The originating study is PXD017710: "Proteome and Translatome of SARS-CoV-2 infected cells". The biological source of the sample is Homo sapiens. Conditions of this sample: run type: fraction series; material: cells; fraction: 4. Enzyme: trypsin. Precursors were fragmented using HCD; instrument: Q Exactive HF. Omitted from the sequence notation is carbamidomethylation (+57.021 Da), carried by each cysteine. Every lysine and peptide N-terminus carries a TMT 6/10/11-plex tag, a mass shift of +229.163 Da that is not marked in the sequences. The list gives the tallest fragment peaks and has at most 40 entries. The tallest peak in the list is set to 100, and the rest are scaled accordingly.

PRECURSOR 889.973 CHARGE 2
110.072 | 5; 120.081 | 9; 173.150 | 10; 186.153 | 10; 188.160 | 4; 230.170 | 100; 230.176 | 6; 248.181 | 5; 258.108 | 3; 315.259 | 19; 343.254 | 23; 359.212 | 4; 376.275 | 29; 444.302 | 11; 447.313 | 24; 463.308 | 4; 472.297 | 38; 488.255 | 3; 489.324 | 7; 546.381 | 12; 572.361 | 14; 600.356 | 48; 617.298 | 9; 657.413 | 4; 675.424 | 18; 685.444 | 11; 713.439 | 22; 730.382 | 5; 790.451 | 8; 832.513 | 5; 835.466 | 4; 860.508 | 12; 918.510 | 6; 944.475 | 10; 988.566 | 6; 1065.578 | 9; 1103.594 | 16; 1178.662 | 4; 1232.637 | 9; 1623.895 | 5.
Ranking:
1) EEEIVDWWSK [fairly confident, 90%]
Modifications: only the fixed ones | Calculated mass: 1777.9292 Da | Cleavages seen: 7 of 9 | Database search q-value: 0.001 | Source protein: Myoferlin (MYOF, Q9NZM1) | Protein positions: 1447-1456
Fragment annotation: 230.170 whole tag | 376.275 y1 | 944.475 b6 | 617.298 b3 | 730.382 b4 | 463.308 y2 | 835.466 y4 | 359.212 b1 | 488.255 b2
Another precursor seems to contribute: LEQLFQDEVAK, 2+, precursor 889.51. Ions: 447.313 y2 | 472.297 b2 | 546.381 y3 | 600.356 b3 | 675.424 y4 | 713.439 b4 | 790.451 y5 | 860.508 b5 | 918.510 y6 | 988.566 b6 | 1065.578 y7 | 1103.594 b7 | 1178.662 y8 | 1232.637 b8